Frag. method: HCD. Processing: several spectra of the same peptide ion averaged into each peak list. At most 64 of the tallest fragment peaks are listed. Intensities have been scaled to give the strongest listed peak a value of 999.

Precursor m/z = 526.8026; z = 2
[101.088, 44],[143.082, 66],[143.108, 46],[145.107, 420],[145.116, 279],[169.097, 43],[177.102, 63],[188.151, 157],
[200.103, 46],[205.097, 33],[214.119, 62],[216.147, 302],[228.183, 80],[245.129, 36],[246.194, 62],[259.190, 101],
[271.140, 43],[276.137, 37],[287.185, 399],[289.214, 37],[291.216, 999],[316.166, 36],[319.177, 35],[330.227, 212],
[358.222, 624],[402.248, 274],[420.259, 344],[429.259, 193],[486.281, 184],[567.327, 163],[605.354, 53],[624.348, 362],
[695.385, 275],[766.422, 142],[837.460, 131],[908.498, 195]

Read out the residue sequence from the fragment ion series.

With m/z 526.8026 and charge 2+, the precursor has a neutral mass of 1051.591 Da.

Here is the y series, read from the C-terminus and starting from water plus a proton (19.018):
y1 291.216: +272.198 = K(+144.10)
y2 420.259: +129.043 = E
y3 567.327: +147.068 = F
y4 624.348: +57.021 = G
y5 695.385: +71.037 = A
y6 766.422: +71.037 = A
y7 837.460: +71.038 = A
Last y ion to whole peptide (MH+): 215.14 = A with the terminal +144.10

b ladder (N-terminus first), start = proton (1.007):
b1 216.147: +215.140 = A with the terminal +144.10
b2 287.185: +71.038 = A
b3 358.222: +71.037 = A
b4 429.259: +71.037 = A
b5 486.281: +57.022 = G
Interval from the last b ion to the full peptide (MH+ less H2O): 548.31 = an unresolved gap

Peptide matched to the spectrum: [iTRAQ4plex]-AAAAGFEK[iTRAQ4plex], computed mass 1051.591 Da.

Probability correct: 0.99
Matched peaks:
| m/z | ion |
|---|---|
| 291.216 | y1 |
| 420.259 | y2 |
| 567.327 | y3 |
| 624.348 | y4 |
| 695.385 | y5 |
| 766.422 | y6 |
| 837.460 | y7 |
| 216.147 | b1 |
| 287.185 | b2 |
| 358.222 | b3 |
| 429.259 | b4 |
| 486.281 | b5 |
| 402.248 | y2-H2O |
| 188.151 | a1 |
| 259.190 | a2 |
| 330.227 | a3 |
| 143.082 | internal AA |
| 177.102 | internal GF-CO |
| 200.103 | internal AAG |
| 205.097 | internal GF |
| 214.119 | internal AAA |
| 271.140 | internal AAAG |
| 276.137 | internal AGF |
| 145.107 | tag ion |